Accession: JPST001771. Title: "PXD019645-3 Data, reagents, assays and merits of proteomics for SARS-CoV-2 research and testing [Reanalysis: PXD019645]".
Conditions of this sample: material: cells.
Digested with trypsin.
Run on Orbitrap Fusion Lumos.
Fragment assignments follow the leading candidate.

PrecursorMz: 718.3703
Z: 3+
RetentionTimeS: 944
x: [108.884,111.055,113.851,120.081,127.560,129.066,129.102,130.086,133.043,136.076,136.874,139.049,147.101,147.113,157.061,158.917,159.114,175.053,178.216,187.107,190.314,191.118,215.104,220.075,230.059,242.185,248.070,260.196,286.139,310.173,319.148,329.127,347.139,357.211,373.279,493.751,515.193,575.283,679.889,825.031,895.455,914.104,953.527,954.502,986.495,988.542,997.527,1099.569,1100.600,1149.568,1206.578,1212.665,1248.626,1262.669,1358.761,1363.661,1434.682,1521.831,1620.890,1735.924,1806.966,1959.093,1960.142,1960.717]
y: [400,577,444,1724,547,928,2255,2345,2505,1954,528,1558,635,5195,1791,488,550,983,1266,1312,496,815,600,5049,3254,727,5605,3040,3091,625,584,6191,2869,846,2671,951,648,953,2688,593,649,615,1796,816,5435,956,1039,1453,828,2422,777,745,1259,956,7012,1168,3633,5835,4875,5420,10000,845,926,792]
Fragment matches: imm(F) 120.08 | y1-H2O 129.10 | y1-NH3 130.09 | a1 133.04 | imm(Y) 136.08 | y1 147.11 | int(SV-CO) 159.11 | int(SV) 187.11 | int(DV) 215.10 | a2 220.08 | b2-H2O 230.06 | y2-H2O 242.19 | b2 248.07 | y2 260.20 | int(VAD) 286.14 | a3 319.15 | b3-H2O 329.13 | b3 347.14 | y6-NH3++ 357.21 | y3 373.28 | b5-H2O 515.19 | y11++ 679.89 | y15-NH3++ 895.46 | y16++ 953.53 | y11 1358.76 | y12 1521.83 | y13 1620.89 | y14 1735.92 | y15 1806.97
Top hit: C(cam)SVADVYPFDRLEIDLLK
Confidence: near certain
Other possibilities: n/a
Modifications: carbamidomethylation on C1
Chemical formula: C97H153N23O30S
Monoisotopic mass: 2152.0874 Da
Error: +0.8 ppm
Matched intensity: 70%
Cleavages seen: 9 of 17
Observed mass: 2152.089 Da
Residues whose order the peaks leave open: C1-S2, P8-D15